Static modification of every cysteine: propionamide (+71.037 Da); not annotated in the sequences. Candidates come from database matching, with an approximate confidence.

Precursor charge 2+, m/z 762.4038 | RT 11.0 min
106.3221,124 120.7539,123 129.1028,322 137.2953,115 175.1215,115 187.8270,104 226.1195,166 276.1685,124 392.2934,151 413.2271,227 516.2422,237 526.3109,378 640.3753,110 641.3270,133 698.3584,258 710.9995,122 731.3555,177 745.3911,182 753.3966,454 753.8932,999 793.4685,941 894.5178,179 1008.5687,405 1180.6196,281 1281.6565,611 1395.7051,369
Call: KNTGDNTPAVIHTR
Assignment confidence: very high, 99%
Mods: none | Molecular formula: C63H106N22O22 | Calculated mass: 1522.7852 Da | Error: +5.1 ppm | Share of listed intensity explained: 79% | Bonds covered: 10 of 13 | Order not fixed by the main ion series: G4-D5, P8-V10
Assigned peaks: 175.1215 = y1; 226.1195 = b2-NH3; 276.1685 = y2; 413.2271 = y3; 516.2422 = b5; 526.3109 = y4; 641.3270 = y12++; 698.3584 = y13++; 753.3966 = p-H2O++; 753.8932 = p-NH3++; 793.4685 = y7; 894.5178 = y8; 1008.5687 = y9; 1180.6196 = y11; 1281.6565 = y12; 1395.7051 = y13

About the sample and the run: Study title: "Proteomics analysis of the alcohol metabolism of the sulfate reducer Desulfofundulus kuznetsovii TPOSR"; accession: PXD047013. Species sampled: Desulfofundulus sp. TPOSR. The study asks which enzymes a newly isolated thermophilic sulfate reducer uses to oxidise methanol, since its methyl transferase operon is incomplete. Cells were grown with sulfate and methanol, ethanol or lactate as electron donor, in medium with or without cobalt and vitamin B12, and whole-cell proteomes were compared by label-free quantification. Sample conditions: strain: TPOSR (DSM 110707); genome: GCF_011393055.1; material: cells; treatment: lactate (20 mM) as electron donor; time: mid-exponential phase. Proteolysis: trypsin. The measurements used Orbitrap Exploris 480 as the mass spectrometer and HCD for fragmentation.